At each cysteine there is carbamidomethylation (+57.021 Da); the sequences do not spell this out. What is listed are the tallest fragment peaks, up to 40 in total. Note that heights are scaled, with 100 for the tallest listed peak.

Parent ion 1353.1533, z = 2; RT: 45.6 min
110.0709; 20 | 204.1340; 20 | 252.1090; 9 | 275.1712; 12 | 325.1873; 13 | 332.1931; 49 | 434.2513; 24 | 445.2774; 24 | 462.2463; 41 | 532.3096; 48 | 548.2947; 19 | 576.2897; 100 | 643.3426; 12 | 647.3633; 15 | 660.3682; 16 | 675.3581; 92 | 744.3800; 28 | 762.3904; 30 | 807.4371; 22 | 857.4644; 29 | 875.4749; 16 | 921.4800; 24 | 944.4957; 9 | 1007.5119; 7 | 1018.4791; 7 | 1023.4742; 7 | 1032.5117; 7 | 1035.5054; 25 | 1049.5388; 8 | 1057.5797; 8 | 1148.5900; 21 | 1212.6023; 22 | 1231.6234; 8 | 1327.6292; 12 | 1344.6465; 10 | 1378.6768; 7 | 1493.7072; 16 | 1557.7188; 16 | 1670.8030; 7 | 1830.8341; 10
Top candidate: [Delta:H(2)C(2)]-LGQHNVSLCITEDYQNFQSLGAGK, probable
Modified residues: an acetaldehyde adduct on the N-terminus; Calculated monoisotopic mass: 2704.2915 Da; Precursor error: +0.2 ppm; Matched intensity: 98%; Bond coverage: 19 of 23; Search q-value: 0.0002; Stretches of unproven order: L1-Q3, T11-E12, G23-K24
Assignments: 110.0709 -> imm(H), 204.1340 -> y2, 252.1090 -> internal-HN, 275.1712 -> y3, 325.1873 -> b3, 332.1931 -> y4, 434.2513 -> a4, 445.2774 -> y5, 462.2463 -> b4, 532.3096 -> y6, 548.2947 -> a5, 576.2897 -> b5, 643.3426 -> y7-17, 647.3633 -> a6, 660.3682 -> y7, 675.3581 -> b6, 744.3800 -> b7-18, 762.3904 -> b7, 807.4371 -> y8, 857.4644 -> b8-18, 875.4749 -> b8, 921.4800 -> y9, 1007.5119 -> a9, 1018.4791 -> b9-17, 1023.4742 -> b17^2+, 1032.5117 -> y10-17, 1035.5054 -> b9, 1049.5388 -> y10, 1148.5900 -> b10, 1212.6023 -> y11, 1231.6234 -> b11-18, 1327.6292 -> y12, 1344.6465 -> p-17^2+, 1378.6768 -> b12, 1493.7072 -> b13, 1557.7188 -> y14, 1670.8030 -> y15, 1830.8341 -> y16

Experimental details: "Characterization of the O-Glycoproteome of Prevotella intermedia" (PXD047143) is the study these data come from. The specimen is from Prevotella intermedia ATCC 25611 = DSM 20706. Proteolytic enzyme: trypsin. These spectra were measured on Orbitrap Fusion Lumos.